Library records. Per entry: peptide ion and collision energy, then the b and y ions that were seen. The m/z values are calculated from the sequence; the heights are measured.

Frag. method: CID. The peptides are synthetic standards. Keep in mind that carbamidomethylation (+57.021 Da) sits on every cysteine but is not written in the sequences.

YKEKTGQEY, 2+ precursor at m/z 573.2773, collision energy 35
BEGIN PEAKS
peak 854.3890 100 = y_7;
peak 482.7404 56 = b_8²⁺;
peak 292.1656 36 = b_2;
peak 549.3031 34 = b_4;
peak 835.4308 31 = b_7;
peak 725.3464 21 = y_6;
peak 421.2082 19 = b_3;
peak 650.3508 12 = b_5;
peak 182.0812 10 = y_1;
peak 311.1237 10 = y_2;
peak 275.1552 9 = b_4²⁺;
peak 597.2515 6 = y_5;
peak 707.3723 6 = b_6;
peak 439.1823 6 = y_3;
peak 964.4734 3 = b_8;
peak 982.4840 1 = y_8
END PEAKS

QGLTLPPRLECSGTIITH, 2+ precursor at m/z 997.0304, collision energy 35
BEGIN PEAKS
peak 1480.7577 100 = y_13;
peak 740.8824 85 = y_13²⁺;
peak 1736.9364 59 = b_16;
peak 1623.8523 34 = b_15;
peak 1837.9840 31 = b_17;
peak 812.4298 30 = b_15²⁺;
peak 888.4244 30 = y_8;
peak 919.4957 30 = b_17²⁺;
peak 868.9718 22 = b_16²⁺;
peak 370.2085 20 = y_3;
peak 1105.6365 20 = b_10;
peak 863.5098 19 = b_8;
peak 904.4904 18 = y_16²⁺;
peak 797.4245 16 = y_14²⁺;
peak 755.8878 15 = b_14²⁺;
peak 728.3937 13 = y_7;
peak 976.5938 10 = b_9;
peak 610.3559 9 = b_6;
peak 641.3617 9 = y_6;
peak 1510.7682 9 = b_14;
peak 513.3031 9 = b_5;
peak 707.4086 9 = b_7;
peak 1383.7050 9 = y_12;
peak 483.2926 8 = y_4;
peak 1409.7206 8 = b_13;
peak 1130.5510 7 = y_10;
peak 1593.8418 7 = y_14;
peak 692.3561 6 = y_12²⁺;
peak 1352.6991 6 = b_12;
peak 584.3402 6 = y_5;
peak 1017.4670 6 = y_9;
peak 633.3372 5 = b_11²⁺;
peak 1265.6671 5 = b_11;
peak 1286.6521 5 = y_11;
peak 509.2371 4 = y_9²⁺;
peak 553.3218 4 = b_10²⁺;
peak 400.2191 3 = b_4;
peak 705.3639 3 = b_13²⁺;
peak 1694.8894 2 = y_15;
peak 299.1714 2 = b_3;
peak 1864.9950 1 = y_17;
peak 1807.9735 1 = y_16
END PEAKS

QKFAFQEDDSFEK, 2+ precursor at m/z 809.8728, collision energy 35
BEGIN PEAKS
peak 510.2558 100 = y_4;
peak 1362.5848 93 = y_11;
peak 1144.4794 81 = y_9;
peak 625.2828 65 = y_5;
peak 1215.5165 65 = y_10;
peak 997.4109 59 = y_8;
peak 869.3523 49 = y_7;
peak 740.3098 38 = y_6;
peak 1109.4899 30 = b_9;
peak 745.8436 28 = y_12²⁺;
peak 994.4629 21 = b_8;
peak 736.8201 16 = b_12²⁺;
peak 681.7961 16 = y_11²⁺;
peak 404.2292 15 = b_3;
peak 622.3348 8 = b_5;
peak 1472.6328 8 = b_12;
peak 750.3933 8 = b_6;
peak 276.1554 8 = y_2;
peak 423.2238 7 = y_3;
peak 879.4359 6 = b_7;
peak 475.2664 5 = b_4;
peak 257.1608 5 = b_2;
peak 1343.5902 3 = b_11;
peak 608.2618 2 = y_10²⁺;
peak 1490.6798 2 = y_12;
peak 499.2091 2 = y_8²⁺;
peak 572.7433 2 = y_9²⁺;
peak 555.2485 1 = b_9²⁺;
peak 435.1798 1 = y_7²⁺;
peak 1196.5219 1 = b_10;
peak 440.2216 1 = b_7²⁺;
peak 672.2988 1 = b_11²⁺
END PEAKS

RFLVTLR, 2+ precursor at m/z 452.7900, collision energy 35
BEGIN PEAKS
peak 748.4716 100 = y_6;
peak 730.4610 96 = b_6;
peak 175.1190 75 = y_1;
peak 601.4032 58 = y_5;
peak 617.3770 54 = b_5;
peak 516.3293 43 = b_4;
peak 488.3191 29 = y_4;
peak 389.2507 16 = y_3;
peak 417.2609 13 = b_3;
peak 288.2030 7 = y_2;
peak 304.1768 4 = b_2;
peak 309.1921 3 = b_5²⁺;
peak 374.7394 2 = y_6²⁺;
peak 365.7342 1 = b_6²⁺;
peak 301.2052 1 = y_5²⁺
END PEAKS

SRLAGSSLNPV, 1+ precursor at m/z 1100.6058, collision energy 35
BEGIN PEAKS
peak 886.4741 100 = b_9;
peak 983.5269 29 = b_10;
peak 744.3887 22 = y_8;
peak 772.4312 17 = b_8;
peak 659.3471 12 = b_7;
peak 572.3151 6 = b_6;
peak 1013.5738 5 = y_10;
peak 529.2980 5 = y_5;
peak 357.2245 4 = b_3;
peak 485.2831 4 = b_5;
peak 857.4727 4 = y_9;
peak 428.2616 3 = b_4;
peak 329.1819 3 = y_3;
peak 442.2660 2 = y_4;
peak 673.3515 1 = y_7;
peak 616.3301 1 = y_6
END PEAKS

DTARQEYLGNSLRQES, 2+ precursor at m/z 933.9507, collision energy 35
BEGIN PEAKS
peak 876.4372 100 = y_15²⁺;
peak 881.4294 31 = b_15²⁺;
peak 890.4326 18 = y_8;
peak 1166.5801 11 = y_10;
peak 833.4112 8 = y_7;
peak 752.8788 7 = b_13²⁺;
peak 701.3213 6 = b_6;
peak 816.9081 5 = b_14²⁺;
peak 825.9133 4 = y_14²⁺;
peak 864.3846 4 = b_7;
peak 719.3682 4 = y_6;
peak 977.4687 4 = b_8;
peak 1148.5331 3 = b_10;
peak 444.2201 3 = b_4;
peak 1003.5167 2 = y_9;
peak 618.2862 2 = b_11²⁺;
peak 1423.6812 2 = y_12;
peak 1235.5651 2 = b_11;
peak 1348.6492 2 = b_12;
peak 790.3948 2 = y_13²⁺;
peak 1034.4901 2 = b_9;
peak 632.3362 2 = y_5;
peak 1295.6227 2 = y_11;
peak 712.3442 1 = y_12²⁺;
peak 572.2787 1 = b_5;
peak 519.2521 1 = y_4;
peak 502.2620 1 = y_9²⁺;
peak 648.3149 1 = y_11²⁺;
peak 489.2380 1 = b_8²⁺;
peak 363.1510 1 = y_3;
peak 1504.7502 1 = b_13;
peak 288.1190 1 = b_3;
peak 517.7487 1 = b_9²⁺;
peak 1751.8671 1 = y_15;
peak 1579.7823 1 = y_13
END PEAKS

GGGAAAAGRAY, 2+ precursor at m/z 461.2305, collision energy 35
BEGIN PEAKS
peak 537.2780 100 = y_5;
peak 466.2408 99 = y_4;
peak 608.3151 83 = y_6;
peak 385.1830 66 = b_6;
peak 314.1459 49 = b_5;
peak 679.3522 40 = y_7;
peak 669.3427 29 = b_9;
peak 740.3798 29 = b_10;
peak 243.1088 19 = b_4;
peak 253.1183 19 = y_2;
peak 370.6935 18 = b_10²⁺;
peak 182.0812 18 = y_1;
peak 340.1797 11 = y_7²⁺;
peak 409.2194 10 = y_3;
peak 269.1426 9 = y_5²⁺;
peak 513.2416 5 = b_8;
peak 404.2090 5 = y_9²⁺;
peak 335.1750 5 = b_9²⁺;
peak 172.0717 4 = b_3;
peak 375.6983 1 = y_8²⁺;
peak 750.3893 1 = y_8;
peak 807.4108 1 = y_9;
peak 304.6612 1 = y_6²⁺;
peak 456.2201 1 = b_7
END PEAKS